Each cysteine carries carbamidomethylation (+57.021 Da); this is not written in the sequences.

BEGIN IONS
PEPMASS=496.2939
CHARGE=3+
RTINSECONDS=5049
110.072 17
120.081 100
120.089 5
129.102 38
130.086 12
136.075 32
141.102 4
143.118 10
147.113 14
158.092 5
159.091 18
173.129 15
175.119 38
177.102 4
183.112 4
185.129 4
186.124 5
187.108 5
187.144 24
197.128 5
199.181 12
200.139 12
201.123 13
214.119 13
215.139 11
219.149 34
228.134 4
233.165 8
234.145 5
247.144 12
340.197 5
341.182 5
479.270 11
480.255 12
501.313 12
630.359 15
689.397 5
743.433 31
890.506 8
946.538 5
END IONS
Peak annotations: 147.113 y1 +K | 689.397 y5 | 946.538 y8 +GSI | 214.119 b2 +VN | 129.102 y1-H2O | 130.086 y1-NH3 | 186.124 a2 | 159.091 W immonium
Best match: VNLTLGSIWDKIK - probable
PTMs: none | Chemical formula: C69H115N17O19 | Calculated mass: 1485.8555 Da | Precursor error: +2.9 ppm | Protein match: Isoform 2 of Neutral alpha-glucosidase AB (GANAB, Q14697-2) | Location: 192-204 | Species: Homo sapiens | Order not fixed by the main ion series: V1-N2, L3-L5, G6-I8, W9-I12

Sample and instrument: This sample is of Homo sapiens origin. Sample conditions: strain: SW1710; material: cultured cells; genotype: HDAC5 overexpression (lentiviral); health: urothelial carcinoma; medium: DMEM GlutaMAX with 10% fetal calf serum. The enzyme used for digestion was trypsin. Precursors were fragmented using HCD; instrument: Q Exactive.